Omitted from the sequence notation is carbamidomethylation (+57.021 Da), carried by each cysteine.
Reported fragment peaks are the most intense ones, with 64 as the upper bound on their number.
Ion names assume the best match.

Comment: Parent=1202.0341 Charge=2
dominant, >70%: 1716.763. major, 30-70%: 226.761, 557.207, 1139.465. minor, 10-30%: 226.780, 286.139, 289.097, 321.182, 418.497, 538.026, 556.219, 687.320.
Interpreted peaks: int(LGD) (286.139); b2 (289.097); y3 (321.182); b5-H2O (556.219); b5-NH3 (557.207); b6 (687.320); y11 (1139.465); y16 (1716.763)
Sequence: QCLGDLPFFSVSEESEAADSSK (60%)
Neutral mass: 2402.054 Da

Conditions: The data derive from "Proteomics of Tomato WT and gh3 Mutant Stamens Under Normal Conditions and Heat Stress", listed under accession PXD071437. The origin of the sample is Solanum lycopersicum. Recorded for this sample: strain: Micro-Tom; material: stamens from 10 mm floral buds. For digestion, trypsin was used. Measurements were performed with Q Exactive as the instrument.